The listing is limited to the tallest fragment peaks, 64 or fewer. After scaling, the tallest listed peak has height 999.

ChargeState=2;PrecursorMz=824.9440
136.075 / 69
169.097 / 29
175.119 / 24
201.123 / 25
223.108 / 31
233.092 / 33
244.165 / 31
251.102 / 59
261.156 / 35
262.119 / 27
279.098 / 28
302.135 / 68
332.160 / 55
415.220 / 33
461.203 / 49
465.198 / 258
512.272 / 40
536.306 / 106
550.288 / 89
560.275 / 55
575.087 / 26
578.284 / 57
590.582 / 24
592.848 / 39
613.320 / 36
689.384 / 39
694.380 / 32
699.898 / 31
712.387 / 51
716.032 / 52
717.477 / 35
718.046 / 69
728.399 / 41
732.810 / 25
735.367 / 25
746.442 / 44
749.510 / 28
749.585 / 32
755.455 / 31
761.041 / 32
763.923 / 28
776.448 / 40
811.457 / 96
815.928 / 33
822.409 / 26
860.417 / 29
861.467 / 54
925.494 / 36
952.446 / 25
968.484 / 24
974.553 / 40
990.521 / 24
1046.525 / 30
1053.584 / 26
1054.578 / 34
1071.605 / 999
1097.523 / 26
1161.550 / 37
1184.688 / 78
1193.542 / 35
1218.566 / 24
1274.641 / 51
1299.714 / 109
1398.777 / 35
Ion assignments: 261.156 = y2, 746.442 = y6, 861.467 = y7, 974.553 = y8, 1071.605 = y9, 536.306 = y9++, 1184.688 = y10, 592.848 = y10++, 1299.714 = y11, 1398.777 = y12, 699.898 = y12++, 251.102 = b2, 465.198 = b4, 578.284 = b5, 1054.578 = y9-NH3, 233.092 = b2-H2O, 332.160 = b3-H2O, 560.275 = b5-H2O, 223.108 = a2, 550.288 = a5, 201.123 = internal-TV, 302.135 = internal-DK[+58.0055], 415.220 = internal-LDK[+58.0055], 512.272 = internal-PLDK[+58.0055], 613.320 = internal-PLDK[+58.0055]T, 712.387 = internal-PLDK[+58.0055]TV, 136.075 = immonium Y
Likeliest peptide: YSVDIPLDK[+58.0055]TVVNK, 65%
Precursor neutral mass: 1647.873 Da

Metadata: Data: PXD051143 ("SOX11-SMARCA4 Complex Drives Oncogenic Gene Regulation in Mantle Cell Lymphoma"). Species: Homo sapiens. Doxycycline and biotin 24 h; nuclear extracts pulled down on streptavidin magnetic beads, eluted in Laemmli buffer, trypsin digested; nanoLC C18 210 min gradient, Orbitrap Fusion Lumos DDA positive mode, CID ion trap MS2. Experimental condition: strain: JVM2; material: nuclear protein extract; genotype: BioID2 only (control); treatment: doxycycline 0.1 ug/mL and biotin 50 uM; time: 24 h; extract: streptavidin pull-down of biotinylated proteins. For digestion, trypsin was used. For these measurements the instrument was Orbitrap Fusion Lumos and fragmentation was done by HCD.